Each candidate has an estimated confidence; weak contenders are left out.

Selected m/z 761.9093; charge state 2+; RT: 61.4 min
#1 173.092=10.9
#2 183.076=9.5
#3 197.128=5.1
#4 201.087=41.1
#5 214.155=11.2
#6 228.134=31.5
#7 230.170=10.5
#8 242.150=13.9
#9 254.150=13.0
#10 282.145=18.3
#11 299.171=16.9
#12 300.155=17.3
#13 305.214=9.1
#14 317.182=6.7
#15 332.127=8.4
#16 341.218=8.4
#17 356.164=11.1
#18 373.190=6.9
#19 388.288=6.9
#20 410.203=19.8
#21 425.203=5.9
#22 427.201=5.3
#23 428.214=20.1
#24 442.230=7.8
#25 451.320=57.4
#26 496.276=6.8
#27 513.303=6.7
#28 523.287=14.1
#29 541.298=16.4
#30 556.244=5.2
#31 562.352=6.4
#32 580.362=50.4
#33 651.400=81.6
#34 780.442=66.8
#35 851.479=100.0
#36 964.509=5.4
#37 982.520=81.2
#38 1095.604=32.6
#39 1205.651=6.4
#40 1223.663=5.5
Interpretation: EAVQLMAEAEK[+304.2071] - 99%
Modifications: a TMTpro tag on K11; Molecular formula: C59[13C]7H112N14[15N]2O22S; Mass error: +0.5 ppm; Bond coverage: 9 of 10; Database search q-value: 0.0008; Source protein: Beta-soluble NSF attachment protein (Napb, P85969); Residues: 9-19; Measured neutral mass: 1521.804 Da
Marked peaks:
451.320 y1
580.362 y2
651.400 y3
780.442 y4
851.479 y5
982.520 y6
1095.604 y7
1223.663 y8
201.087 b2
300.155 b3
428.214 b4
541.298 b5
562.352 y2-H2O
964.509 y6-H2O
1205.651 y8-H2O
183.076 b2-H2O
282.145 b3-H2O
410.203 b4-H2O
523.287 b5-H2O
173.092 a2
513.303 a5
214.155 int(QL-CO)
228.134 int(VQ)
242.150 int(QL)
299.171 int(AVQ)
332.127 int(MAE)
341.218 int(VQL)
373.190 int(QLM)
305.214 cleaved tag

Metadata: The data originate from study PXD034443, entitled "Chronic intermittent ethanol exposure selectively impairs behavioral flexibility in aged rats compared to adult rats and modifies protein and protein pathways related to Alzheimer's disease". In terms of species, the sample is from Rattus norvegicus. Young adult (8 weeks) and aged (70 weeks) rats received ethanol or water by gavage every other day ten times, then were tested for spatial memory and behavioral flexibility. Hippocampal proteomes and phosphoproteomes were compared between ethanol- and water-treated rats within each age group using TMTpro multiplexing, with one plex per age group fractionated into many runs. Sample conditions: material: hippocampus; time: young adult (8 weeks old at start); tmt mix: ethanol gavage and water gavage rats; fraction: 9. Protein digestion was performed with trypsin. These spectra were measured on Q Exactive HF.